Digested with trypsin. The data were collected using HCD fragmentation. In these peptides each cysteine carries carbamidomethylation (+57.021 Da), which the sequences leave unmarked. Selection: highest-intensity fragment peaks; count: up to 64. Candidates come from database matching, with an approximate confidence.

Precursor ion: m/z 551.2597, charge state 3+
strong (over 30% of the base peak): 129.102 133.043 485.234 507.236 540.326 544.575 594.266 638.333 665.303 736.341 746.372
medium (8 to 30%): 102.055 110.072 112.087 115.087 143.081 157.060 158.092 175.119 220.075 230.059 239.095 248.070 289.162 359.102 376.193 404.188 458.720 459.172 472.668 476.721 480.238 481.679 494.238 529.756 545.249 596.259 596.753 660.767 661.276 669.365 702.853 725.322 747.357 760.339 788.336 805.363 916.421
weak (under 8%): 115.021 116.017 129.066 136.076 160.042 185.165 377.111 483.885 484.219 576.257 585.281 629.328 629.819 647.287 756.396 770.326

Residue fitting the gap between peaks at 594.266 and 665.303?
The interval measures 71.037 and matches alanine (A), residue mass 71.037.

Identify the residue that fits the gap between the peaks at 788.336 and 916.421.
Difference 128.085, in line with lysine (K) (residue mass 128.095).

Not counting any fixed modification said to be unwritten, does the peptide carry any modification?
No, none.

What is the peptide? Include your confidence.
CSEPRASKAASMSNR, probability 99%

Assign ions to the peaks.
102.055 E immonium; 112.087 R-NH3 immonium; 115.087 AA-CO internal; 133.043 a1; 143.081 AA internal; 158.092 y1-NH3; 175.119 y1; 220.075 a2; 230.059 b2-H2O; 248.070 b2; 289.162 y2; 359.102 b3-H2O; 376.193 y3; 377.111 b3; 458.720 b8^2+; 485.234 b9-H2O^2+; 494.238 b9^2+; 507.236 y4; 529.756 b10^2+; 540.326 PRASK internal; 545.249 p-H2O^3+; 576.257 y5-H2O; 594.266 y5; 629.328 y12-H2O^2+; 629.819 y12-NH3^2+; 638.333 y12^2+; 647.287 y6-H2O; 665.303 y6; 702.853 y13^2+; 736.341 y7; 746.372 y14^2+; 760.339 a7; 770.326 b7-H2O; 788.336 b7; 916.421 b8